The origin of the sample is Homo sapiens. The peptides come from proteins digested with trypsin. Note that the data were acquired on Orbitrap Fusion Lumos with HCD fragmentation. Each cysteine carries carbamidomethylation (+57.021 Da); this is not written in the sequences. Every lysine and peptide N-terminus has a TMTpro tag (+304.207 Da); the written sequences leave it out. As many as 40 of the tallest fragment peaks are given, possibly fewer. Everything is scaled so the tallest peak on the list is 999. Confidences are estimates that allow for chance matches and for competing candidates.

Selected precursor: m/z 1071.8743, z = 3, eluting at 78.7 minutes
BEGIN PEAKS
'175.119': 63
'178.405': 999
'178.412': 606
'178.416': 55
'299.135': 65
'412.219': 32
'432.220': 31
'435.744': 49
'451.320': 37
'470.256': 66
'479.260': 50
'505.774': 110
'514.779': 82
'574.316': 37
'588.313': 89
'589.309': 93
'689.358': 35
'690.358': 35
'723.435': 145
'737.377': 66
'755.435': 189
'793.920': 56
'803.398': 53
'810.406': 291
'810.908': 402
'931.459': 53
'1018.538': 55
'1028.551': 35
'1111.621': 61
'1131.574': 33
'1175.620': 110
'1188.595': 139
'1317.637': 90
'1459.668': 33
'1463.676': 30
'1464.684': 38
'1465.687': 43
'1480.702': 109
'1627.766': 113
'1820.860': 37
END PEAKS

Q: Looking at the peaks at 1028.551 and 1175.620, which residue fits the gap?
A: Between the peaks lies a gap of 147.069, matching phenylalanine (F), for which the residue mass is 147.068.

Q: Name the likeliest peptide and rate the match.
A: M[+15.9949]HPALSAFPSNIFYEGSLQNGVTAADR
Assignment confidence: confident

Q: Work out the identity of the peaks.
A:
1188.595 → y12
1627.766 → y15
505.774 → b7-H2O++
1175.620 → b8
1480.702 → y14
589.309 → b2
1317.637 → y13
588.313 → b8++
514.779 → b7++
470.256 → b6-H2O++
737.377 → b11++
299.135 → internal-PSN
175.119 → y1
1111.621 → b8-CH4SO
793.920 → b12++
803.398 → y8
931.459 → y9
479.260 → b6++
435.744 → b5++
1465.687 → y14-NH3 2nd isotope
1464.684 → y14-NH3 isotope
1028.551 → b7
689.358 → y7
1131.574 → y11
412.219 → internal-PSNI
432.220 → y4
1463.676 → y14-NH3

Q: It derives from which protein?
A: Regulator of nonsense transcripts 1 (UPF1, Q92900), residues 715 to 741.

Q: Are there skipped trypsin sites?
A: Zero.

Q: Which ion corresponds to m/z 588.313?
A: Assignment for m/z 588.313: b8++, i.e. the first 8 residues (MHPALSAF), charge 2+.